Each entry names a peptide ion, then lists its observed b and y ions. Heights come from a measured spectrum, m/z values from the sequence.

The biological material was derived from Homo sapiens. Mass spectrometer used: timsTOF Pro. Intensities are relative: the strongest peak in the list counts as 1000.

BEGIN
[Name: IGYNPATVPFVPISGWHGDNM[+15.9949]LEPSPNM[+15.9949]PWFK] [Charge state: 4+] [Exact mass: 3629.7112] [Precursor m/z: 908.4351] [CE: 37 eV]
mass;rel_int;Annotation
616.309;1000;b6
560.268;990;y9^2
1060.546;670;b10
480.261;630;y3
1119.529;600;y9
1135.539;550;b21^2
1236.559;500;y21^2
816.425;480;b8
1159.615;410;b11
1131.491;240;y19^2
935.444;220;y7
END

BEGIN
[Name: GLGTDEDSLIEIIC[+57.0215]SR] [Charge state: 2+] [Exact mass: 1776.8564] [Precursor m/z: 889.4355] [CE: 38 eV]
mass;rel_int;Annotation
777.392;1000;y6
535.266;723;y4
422.182;596;y3
890.476;447;y7
648.350;405;y5
1090.593;231;y9
888.395;184;b9
1001.479;182;b10
444.209;165;b5
1003.560;164;y8
1205.620;158;y10
262.151;114;y2
688.278;112;b7
1334.662;104;y11
329.182;101;b4
573.251;97;b6
775.310;96;b8
1243.605;83;b12
1130.521;74;b11
1356.689;47;b13
228.134;31;b3
1449.689;29;y12
1550.737;20;y13
1516.720;12;b14
1607.758;10;y14
1603.752;2;b15
END

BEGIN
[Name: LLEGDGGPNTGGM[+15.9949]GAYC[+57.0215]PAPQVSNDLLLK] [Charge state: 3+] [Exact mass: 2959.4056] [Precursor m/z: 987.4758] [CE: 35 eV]
mass;rel_int;Annotation
647.872;1000;y12^2
975.477;540;y18^2
1215.531;452;b13
727.887;448;y13^2
563.827;416;y10^2
528.266;408;b5
356.218;396;b3
1272.552;344;b14
715.435;332;y6
260.197;328;y2
853.405;316;b9
599.346;304;y11^2
585.288;300;b6
601.392;300;y5
1617.831;284;y14
809.419;268;y14^2
486.365;264;y4
802.467;260;y7
954.453;240;b10
1126.647;240;y10
373.281;220;y3
1294.737;220;y12
1506.653;220;b16
1068.496;204;b12
1029.594;196;y9
642.309;188;b7
1011.474;164;b11
1343.590;88;b15
1666.684;52;b17
END

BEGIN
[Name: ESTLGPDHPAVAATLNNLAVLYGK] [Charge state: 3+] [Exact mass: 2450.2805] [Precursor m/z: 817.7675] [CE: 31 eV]
mass;rel_int;Annotation
901.458;1000;b18^2
503.235;796;b10^2
579.350;796;y5
318.130;791;b3
650.387;791;y6
552.770;750;b11^2
674.331;745;b14^2
787.894;725;b16^2
623.807;684;b13^2
936.976;653;b19^2
730.873;633;b15^2
844.916;566;b17^2
204.134;541;y2
603.348;536;y11^2
1124.584;525;b22^2
877.514;521;y8
552.824;510;y10^2
982.534;500;y19^2
1104.641;475;y10
480.282;428;y4
1011.044;428;y20^2
588.288;424;b12^2
1043.052;424;b21^2
986.510;418;b20^2
1118.110;398;y22^2
367.198;377;y3
638.867;377;y12^2
763.471;357;y7
431.214;322;b4
991.557;311;y9
876.494;301;y17^2
1276.726;286;y12
488.235;275;b5
837.374;265;b8
1205.689;255;y11
1246.606;255;b13
1104.532;133;b11
1347.654;112;b14
1005.464;56;b10
END